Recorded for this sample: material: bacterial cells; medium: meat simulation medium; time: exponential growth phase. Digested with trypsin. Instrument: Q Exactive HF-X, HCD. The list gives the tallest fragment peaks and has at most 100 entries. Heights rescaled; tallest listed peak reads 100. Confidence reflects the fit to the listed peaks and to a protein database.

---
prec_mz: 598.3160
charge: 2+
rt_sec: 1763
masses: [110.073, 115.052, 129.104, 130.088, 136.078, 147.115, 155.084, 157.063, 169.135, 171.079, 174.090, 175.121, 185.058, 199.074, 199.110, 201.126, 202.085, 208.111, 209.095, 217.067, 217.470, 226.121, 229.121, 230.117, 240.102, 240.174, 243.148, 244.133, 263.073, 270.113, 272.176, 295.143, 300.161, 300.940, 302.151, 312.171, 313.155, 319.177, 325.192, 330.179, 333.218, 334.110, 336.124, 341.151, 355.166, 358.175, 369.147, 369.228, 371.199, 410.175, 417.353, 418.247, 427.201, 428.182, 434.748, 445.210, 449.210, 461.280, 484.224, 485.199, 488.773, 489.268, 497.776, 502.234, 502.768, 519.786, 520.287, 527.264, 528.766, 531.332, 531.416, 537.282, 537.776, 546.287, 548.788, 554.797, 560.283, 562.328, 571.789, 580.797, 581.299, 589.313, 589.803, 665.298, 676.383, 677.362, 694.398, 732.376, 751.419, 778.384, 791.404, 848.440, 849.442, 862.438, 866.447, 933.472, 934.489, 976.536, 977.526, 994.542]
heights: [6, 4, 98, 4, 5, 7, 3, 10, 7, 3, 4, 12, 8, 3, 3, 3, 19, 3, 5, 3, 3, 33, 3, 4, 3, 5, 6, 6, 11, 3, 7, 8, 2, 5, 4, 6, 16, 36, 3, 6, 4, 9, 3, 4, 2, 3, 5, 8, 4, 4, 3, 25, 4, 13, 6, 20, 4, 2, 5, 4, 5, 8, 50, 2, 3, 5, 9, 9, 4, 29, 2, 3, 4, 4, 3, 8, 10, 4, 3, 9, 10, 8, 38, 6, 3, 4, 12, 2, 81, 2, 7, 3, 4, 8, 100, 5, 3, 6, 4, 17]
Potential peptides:
  SNKDGYLVGSR | high
Modifications: none; Formula: C50H82N16O18; Precursor mass error: +15.2 ppm; Share of listed intensity explained: 59%; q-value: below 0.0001; Residues the ladder does not order: G9-S10
Identified fragments: 866.447 = y8, 751.419 = y7, 497.776 = y9++, 589.803 = parent-NH3++, 319.177 = y3, 531.332 = y5, 418.247 = y4, 445.210 = b4, 202.085 = b2, 994.542 = y9, 313.155 = b3-NH3, 428.182 = b4-NH3, 694.398 = y6, 175.121 = y1, 554.797 = y10++, 589.313 = parent-H2O++, 489.268 = y9-NH3++, 185.058 = b2-NH3, 330.179 = b3, 665.298 = b6, 312.171 = b3-H2O, 244.133 = internal-KD, 976.536 = y9-H2O, 243.148 = internal-NK, 488.773 = y9-H2O++, 136.078 = imm. Y, 484.224 = b5-H2O, 174.090 = a2, 546.287 = y10-NH3++, 302.151 = y3-NH3, 427.201 = b4-H2O, 977.526 = y9-NH3, 449.210 = internal-DGYL, 336.124 = internal-DGY, 848.440 = y8-H2O, 676.383 = y6-H2O, 358.175 = internal-NKD, 778.384 = b7, 502.234 = b5